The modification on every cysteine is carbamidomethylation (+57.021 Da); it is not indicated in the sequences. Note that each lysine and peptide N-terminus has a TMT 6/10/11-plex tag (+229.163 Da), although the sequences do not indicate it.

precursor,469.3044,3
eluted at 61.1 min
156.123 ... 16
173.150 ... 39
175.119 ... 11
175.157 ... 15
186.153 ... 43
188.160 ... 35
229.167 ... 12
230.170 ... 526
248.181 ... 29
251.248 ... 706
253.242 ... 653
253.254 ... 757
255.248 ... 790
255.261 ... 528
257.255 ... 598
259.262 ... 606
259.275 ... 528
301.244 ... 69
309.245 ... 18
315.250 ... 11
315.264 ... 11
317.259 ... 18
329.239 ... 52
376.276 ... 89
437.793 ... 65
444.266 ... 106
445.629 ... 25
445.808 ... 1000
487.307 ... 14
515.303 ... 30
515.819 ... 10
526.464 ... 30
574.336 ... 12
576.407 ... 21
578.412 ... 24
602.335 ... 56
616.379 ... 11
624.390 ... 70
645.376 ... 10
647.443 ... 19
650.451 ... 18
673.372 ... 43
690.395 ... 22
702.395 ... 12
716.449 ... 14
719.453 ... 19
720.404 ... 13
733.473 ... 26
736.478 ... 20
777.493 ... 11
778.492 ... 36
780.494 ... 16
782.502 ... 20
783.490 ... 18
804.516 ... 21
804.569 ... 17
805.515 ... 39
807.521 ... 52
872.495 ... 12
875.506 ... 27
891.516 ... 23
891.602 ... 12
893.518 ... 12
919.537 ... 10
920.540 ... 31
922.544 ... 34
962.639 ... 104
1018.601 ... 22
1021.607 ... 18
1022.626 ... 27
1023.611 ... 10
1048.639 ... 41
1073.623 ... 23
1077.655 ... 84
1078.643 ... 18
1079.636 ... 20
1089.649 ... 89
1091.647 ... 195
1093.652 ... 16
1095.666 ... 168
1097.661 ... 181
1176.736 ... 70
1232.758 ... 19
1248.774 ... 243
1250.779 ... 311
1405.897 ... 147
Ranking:
* VDASAKK (confidence 90%)
Mods: only the fixed ones; Backbone bonds with an ion: 6 of 6; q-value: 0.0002; Measured neutral mass: 1404.891 Da; Order not fixed by the main ion series: none
Assigned peaks: {"230.17": "tag ion", "1405.90": "precursor", "444.27": "b2", "962.64": "y5", "376.28": "y1", "301.24": "a1", "437.79": "y4-NH3²⁺", "602.34": "b4", "329.24": "b1", "673.37": "b5", "515.30": "b3", "804.57": "y3", "487.31": "a3", "891.60": "y4", "574.34": "a4", "645.38": "a5", "515.82": "b6²⁺"}

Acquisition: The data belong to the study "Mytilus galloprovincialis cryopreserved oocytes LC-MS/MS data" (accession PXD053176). Species sampled: Mytilus galloprovincialis. Experimental condition: material: oocytes; multiplexed conditions: seawater control, DMSO 1.5 M, ethylene glycol 1.5 M, each cryoprotectant with flash freezing or monitored slow freezing; fraction: 6. Proteins were digested with trypsin. These spectra were measured on LTQ Orbitrap Elite.